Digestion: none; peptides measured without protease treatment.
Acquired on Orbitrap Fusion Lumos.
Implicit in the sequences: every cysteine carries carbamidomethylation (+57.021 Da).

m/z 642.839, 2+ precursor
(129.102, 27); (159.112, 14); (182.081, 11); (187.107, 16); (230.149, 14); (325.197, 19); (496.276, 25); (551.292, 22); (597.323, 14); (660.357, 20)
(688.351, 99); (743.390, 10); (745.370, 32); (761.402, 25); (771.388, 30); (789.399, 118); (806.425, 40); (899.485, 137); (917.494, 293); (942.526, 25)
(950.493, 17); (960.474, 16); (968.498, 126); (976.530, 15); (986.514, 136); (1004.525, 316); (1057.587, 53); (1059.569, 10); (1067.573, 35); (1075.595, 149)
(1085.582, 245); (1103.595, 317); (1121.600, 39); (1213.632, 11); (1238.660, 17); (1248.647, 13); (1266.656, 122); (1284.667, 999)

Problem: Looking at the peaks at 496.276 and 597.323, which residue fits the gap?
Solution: A difference of 101.047 is observed; it matches threonine (T), residue mass 101.048.

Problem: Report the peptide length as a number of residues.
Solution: Residue count: 11.

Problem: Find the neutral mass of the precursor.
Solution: Mass (neutral) 1283.663 Da, computed as (m/z − 1.00728) × 2.

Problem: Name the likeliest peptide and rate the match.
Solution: APRPEHTKSVY
Match probability: 99%

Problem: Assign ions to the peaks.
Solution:
1284.667 parent
1103.595 b10
1004.525 b9
917.494 b8
1085.582 b10-H2O
1075.595 a10
899.485 b8-H2O
986.514 b9-H2O
789.399 b7
688.351 b6
771.388 b7-H2O
496.276 y4
761.402 a7
551.292 b5
660.357 a6
325.197 b3
187.107 int SV
960.474 y8
976.530 a9
597.323 y5
159.112 int SV-CO
230.149 int TK
182.081 y1
1213.632 y10

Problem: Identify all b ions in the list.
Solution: b3, b5, b6, b7, b8, b9 and b10.

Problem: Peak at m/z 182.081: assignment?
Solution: The ion y1 accounts for m/z 182.081: the last residue (Y), charge 1+.